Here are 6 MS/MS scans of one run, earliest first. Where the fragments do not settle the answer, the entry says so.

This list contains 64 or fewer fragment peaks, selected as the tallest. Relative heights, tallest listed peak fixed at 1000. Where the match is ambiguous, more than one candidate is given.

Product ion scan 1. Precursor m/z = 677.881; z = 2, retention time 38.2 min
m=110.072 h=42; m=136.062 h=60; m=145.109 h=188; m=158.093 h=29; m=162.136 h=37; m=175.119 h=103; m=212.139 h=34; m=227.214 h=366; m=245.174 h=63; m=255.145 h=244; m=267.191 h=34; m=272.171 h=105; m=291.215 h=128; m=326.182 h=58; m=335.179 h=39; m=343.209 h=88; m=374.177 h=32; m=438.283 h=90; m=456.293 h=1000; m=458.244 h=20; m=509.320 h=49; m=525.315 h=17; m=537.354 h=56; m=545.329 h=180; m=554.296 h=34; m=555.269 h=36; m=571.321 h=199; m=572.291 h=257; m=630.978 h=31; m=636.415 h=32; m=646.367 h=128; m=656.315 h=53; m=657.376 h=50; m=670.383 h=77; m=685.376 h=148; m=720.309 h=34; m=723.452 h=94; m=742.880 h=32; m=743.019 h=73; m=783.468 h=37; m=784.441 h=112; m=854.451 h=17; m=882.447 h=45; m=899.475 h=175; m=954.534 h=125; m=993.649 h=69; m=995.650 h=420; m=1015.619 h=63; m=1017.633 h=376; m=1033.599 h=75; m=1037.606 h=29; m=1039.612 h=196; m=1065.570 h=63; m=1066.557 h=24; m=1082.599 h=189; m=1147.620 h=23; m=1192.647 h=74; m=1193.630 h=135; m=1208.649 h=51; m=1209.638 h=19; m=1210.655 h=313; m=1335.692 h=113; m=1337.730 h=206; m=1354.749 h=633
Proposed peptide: unknown

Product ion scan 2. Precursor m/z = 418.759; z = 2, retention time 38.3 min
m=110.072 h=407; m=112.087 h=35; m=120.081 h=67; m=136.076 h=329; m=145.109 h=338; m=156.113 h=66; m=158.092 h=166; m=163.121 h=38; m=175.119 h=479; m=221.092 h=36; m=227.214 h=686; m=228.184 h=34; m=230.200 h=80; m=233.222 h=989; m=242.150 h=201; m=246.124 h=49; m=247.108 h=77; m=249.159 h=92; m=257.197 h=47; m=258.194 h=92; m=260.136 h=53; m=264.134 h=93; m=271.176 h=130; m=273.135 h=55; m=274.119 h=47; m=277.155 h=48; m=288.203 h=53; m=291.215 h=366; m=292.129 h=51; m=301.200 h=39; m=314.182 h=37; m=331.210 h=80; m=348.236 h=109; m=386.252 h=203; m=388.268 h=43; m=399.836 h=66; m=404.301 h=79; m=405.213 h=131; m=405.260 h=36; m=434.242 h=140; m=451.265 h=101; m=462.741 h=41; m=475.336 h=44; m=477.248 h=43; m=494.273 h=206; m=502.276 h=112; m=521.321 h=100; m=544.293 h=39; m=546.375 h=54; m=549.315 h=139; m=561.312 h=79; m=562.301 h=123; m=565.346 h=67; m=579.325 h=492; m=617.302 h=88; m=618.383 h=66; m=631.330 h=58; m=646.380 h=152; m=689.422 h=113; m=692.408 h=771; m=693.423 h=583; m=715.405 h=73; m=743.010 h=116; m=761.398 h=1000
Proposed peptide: unknown

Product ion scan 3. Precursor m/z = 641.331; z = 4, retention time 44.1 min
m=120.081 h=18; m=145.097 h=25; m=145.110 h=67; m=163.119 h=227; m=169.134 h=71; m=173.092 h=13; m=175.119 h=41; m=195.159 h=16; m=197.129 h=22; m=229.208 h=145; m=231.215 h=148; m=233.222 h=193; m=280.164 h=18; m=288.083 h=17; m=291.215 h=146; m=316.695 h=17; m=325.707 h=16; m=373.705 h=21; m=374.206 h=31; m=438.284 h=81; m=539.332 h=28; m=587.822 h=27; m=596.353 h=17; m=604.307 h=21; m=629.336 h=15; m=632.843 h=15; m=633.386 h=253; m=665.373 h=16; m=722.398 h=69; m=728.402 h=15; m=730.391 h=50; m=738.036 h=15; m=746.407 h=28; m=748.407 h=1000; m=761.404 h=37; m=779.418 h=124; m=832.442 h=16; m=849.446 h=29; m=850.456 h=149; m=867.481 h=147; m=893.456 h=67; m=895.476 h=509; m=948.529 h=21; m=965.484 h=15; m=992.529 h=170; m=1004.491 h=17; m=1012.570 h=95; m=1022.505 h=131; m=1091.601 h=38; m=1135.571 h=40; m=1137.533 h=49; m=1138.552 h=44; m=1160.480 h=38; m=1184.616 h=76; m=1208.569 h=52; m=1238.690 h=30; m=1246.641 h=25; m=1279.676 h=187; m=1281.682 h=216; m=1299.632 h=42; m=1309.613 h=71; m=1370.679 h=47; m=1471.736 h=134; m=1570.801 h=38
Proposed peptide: unassigned

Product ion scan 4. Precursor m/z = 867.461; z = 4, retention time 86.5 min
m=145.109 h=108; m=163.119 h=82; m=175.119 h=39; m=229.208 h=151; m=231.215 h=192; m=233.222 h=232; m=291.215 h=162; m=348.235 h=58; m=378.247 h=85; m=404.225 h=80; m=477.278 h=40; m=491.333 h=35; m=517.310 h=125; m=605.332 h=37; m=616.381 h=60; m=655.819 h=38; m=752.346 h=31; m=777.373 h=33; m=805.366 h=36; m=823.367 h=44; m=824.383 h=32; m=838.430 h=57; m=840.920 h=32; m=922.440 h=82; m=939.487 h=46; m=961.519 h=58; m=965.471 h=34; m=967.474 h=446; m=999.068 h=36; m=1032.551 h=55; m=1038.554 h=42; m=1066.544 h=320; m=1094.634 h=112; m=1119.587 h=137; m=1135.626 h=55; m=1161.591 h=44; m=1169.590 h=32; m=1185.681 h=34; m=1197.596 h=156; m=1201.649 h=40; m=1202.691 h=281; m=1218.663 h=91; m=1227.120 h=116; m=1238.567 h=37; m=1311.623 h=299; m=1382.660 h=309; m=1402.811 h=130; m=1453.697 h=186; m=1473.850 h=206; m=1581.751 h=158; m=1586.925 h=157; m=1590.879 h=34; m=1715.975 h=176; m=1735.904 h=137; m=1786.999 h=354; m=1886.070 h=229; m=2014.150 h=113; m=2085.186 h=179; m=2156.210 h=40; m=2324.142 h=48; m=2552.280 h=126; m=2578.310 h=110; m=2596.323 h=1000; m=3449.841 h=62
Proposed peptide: unidentified

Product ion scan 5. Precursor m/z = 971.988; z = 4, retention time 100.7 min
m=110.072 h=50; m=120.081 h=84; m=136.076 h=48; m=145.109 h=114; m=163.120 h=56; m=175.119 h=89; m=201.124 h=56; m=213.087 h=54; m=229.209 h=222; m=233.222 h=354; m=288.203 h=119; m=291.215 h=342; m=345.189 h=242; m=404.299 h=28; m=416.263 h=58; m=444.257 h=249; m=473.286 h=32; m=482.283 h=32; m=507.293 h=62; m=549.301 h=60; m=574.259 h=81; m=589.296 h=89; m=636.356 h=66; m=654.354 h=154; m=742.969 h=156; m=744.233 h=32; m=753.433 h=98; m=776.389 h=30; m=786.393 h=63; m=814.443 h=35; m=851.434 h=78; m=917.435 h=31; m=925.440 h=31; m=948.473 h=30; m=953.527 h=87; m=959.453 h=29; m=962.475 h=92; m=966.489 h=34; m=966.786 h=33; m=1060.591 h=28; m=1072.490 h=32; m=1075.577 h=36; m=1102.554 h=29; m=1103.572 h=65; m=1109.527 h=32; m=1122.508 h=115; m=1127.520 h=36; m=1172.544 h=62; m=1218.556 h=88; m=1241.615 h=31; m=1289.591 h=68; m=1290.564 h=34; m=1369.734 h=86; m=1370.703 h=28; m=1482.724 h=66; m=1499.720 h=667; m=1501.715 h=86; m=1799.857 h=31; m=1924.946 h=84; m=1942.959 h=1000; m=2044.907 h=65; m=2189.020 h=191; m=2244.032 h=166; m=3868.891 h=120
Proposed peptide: no confident match

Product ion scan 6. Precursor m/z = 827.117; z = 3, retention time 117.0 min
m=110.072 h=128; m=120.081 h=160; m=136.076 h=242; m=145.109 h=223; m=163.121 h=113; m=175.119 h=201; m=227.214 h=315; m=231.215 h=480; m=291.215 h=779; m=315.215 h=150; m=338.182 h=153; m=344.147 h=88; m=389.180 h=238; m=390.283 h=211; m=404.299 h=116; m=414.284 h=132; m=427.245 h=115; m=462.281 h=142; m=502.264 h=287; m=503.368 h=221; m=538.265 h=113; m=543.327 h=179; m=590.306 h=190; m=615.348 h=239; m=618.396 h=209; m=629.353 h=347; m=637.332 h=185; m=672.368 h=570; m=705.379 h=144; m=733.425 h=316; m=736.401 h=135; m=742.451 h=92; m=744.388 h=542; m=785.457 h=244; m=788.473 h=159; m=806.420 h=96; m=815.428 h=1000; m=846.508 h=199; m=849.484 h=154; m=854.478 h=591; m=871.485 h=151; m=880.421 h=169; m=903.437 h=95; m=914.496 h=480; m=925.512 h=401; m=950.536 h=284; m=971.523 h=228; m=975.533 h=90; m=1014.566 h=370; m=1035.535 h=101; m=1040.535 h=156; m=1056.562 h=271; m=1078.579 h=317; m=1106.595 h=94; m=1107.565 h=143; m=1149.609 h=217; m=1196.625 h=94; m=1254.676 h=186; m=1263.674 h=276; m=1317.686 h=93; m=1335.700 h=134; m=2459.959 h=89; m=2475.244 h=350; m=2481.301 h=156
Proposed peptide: unknown

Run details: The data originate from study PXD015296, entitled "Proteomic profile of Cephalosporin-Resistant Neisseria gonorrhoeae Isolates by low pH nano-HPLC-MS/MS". The biological source of the sample is Neisseria gonorrhoeae. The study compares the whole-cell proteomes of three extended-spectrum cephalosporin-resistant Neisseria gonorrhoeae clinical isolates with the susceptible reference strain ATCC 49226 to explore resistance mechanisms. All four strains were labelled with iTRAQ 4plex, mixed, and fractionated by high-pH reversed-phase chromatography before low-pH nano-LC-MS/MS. Protein cleavage by trypsin. Mass spectrometer: Q Exactive.